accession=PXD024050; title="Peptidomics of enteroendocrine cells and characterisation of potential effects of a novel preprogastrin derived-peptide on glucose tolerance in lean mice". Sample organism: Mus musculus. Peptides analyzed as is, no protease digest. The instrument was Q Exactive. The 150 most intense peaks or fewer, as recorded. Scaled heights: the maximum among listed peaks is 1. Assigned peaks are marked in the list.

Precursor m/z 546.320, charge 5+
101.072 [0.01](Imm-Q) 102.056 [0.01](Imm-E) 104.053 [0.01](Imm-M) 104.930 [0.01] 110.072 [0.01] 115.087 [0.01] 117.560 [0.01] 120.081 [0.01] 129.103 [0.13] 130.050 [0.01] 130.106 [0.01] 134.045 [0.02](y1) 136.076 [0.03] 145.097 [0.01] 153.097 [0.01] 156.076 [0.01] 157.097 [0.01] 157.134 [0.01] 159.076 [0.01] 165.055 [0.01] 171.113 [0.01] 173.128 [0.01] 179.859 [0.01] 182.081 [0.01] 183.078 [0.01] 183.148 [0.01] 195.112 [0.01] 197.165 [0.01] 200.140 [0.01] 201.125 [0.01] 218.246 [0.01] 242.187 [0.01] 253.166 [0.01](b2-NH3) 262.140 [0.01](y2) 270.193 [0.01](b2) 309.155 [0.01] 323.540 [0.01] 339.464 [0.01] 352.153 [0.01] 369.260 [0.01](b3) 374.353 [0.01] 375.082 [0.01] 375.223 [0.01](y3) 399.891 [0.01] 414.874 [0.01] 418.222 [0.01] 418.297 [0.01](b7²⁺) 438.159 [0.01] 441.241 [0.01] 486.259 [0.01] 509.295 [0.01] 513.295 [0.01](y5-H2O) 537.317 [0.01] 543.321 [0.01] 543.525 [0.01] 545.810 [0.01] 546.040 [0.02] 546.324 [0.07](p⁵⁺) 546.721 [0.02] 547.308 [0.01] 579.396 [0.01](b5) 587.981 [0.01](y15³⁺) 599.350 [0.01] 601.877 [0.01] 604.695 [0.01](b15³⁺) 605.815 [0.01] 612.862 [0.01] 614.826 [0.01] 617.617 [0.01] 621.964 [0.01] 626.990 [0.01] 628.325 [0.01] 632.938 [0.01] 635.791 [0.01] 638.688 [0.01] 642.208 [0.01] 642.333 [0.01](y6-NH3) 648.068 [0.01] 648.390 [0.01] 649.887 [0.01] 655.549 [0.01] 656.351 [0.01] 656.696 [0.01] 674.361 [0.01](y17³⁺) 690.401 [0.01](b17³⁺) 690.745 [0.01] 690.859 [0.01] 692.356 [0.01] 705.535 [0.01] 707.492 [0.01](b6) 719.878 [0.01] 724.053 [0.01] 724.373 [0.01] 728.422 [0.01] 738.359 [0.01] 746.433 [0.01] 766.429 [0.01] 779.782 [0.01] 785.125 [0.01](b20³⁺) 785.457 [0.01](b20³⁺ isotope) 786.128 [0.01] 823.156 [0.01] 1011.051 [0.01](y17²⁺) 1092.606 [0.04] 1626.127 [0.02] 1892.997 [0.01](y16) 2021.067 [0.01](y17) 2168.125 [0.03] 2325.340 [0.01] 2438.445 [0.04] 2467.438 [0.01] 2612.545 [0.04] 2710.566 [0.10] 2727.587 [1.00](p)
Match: IRVPLKKMKSIRETMKEQGVLKD
Reliability: 60%
Alternatives: other (40%)
Observed mass: 2726.564 Da